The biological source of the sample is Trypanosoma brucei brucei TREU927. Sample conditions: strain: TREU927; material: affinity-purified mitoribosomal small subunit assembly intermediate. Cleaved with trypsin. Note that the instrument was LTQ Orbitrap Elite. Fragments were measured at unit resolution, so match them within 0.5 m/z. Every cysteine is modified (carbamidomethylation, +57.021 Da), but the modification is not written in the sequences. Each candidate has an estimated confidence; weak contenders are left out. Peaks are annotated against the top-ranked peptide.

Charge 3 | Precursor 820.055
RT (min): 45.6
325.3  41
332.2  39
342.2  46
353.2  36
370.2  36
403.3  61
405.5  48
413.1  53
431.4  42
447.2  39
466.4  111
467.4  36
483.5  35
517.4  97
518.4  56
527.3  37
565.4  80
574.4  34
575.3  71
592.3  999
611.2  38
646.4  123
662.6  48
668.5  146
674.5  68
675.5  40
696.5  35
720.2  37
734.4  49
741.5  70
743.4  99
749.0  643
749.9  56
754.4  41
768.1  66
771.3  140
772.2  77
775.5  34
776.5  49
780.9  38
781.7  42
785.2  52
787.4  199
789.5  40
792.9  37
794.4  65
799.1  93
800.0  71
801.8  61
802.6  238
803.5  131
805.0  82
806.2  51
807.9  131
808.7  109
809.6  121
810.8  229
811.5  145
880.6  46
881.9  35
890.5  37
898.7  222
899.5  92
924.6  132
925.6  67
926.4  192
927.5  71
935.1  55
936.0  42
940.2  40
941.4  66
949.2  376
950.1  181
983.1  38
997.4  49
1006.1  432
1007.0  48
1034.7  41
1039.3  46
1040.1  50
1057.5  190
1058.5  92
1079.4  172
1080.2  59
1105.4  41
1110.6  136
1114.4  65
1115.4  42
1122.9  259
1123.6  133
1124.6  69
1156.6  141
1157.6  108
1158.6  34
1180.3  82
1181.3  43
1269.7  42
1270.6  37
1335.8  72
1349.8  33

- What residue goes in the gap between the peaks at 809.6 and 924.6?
  The two peaks differ by 115.0; this matches aspartate (D), residue mass 115.0.

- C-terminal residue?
  Arginine, symbol R.

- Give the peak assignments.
    749.0 y(17)+++
  949.2 y(14)++
  1122.9 y(17)++
  898.7 y(13)++
  787.4 y(18)+++
  1079.4 y(16)++
  668.5 y(10)++
  1110.6 y(8)
  1123.6 b(9)
  924.6 y(7)
  646.4 y(5)
  809.6 y(6)
  517.4 y(4)
  1180.3 y(18)++
  1335.8 y(10)
  1124.6 b(9) iso1
  925.6 y(7) iso1

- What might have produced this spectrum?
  {"VDSFLTCHYPQWDYETIKR": "99%"}

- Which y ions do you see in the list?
  y4, y5, y6, y7, y8, y10, y13, y14, y16, y17 and y18.